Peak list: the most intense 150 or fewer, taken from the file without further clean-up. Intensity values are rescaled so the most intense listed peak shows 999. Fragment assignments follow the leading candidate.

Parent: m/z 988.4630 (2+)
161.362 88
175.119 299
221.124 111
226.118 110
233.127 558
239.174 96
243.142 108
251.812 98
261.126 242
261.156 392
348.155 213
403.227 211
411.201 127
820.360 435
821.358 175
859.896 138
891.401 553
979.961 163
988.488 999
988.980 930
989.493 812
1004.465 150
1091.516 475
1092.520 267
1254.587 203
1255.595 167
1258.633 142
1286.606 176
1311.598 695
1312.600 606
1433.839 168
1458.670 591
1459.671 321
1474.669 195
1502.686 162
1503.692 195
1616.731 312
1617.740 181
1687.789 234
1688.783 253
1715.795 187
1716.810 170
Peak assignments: 175.119 y1, 348.155 internal SPY, 403.227 y3, 820.360 y7, 821.358 y7 M+1, 859.896 y15^2, 891.401 y8, 979.961 parent-NH3^2, 1091.516 y10, 1092.520 y10 M+1, 1254.587 y11, 1255.595 y11 M+1, 1311.598 y12, 1312.600 y12 M+1, 1458.670 b14, 1459.671 b14 M+1
Candidate sequences: {"GISPYFGYSIAGNMDLDR": "99%"}
Mods: none; Elemental formula: C88H130N22O28S; Calculated monoisotopic mass: 1974.9146 Da; Matched intensity: 43%; Protein: Integrin alpha-6 (ITGA6, P23229); Location: 466-483; Order not shown by the fragments: G1-S3, P4-F6, S9-I10, G12-M14, L16-D17

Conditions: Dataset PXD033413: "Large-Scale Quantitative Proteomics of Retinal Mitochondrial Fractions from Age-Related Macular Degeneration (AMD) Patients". Sample organism: Homo sapiens. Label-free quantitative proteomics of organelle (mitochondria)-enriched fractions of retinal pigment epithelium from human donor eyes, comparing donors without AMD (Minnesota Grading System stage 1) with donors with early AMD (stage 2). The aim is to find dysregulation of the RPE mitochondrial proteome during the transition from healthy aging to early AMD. Recorded for this sample: material: retinal pigment epithelium, organelle-enriched fraction; clinical group: no AMD (Minnesota Grading System stage 1). Enzyme: trypsin. Mass spectrometer used: Orbitrap Fusion Lumos.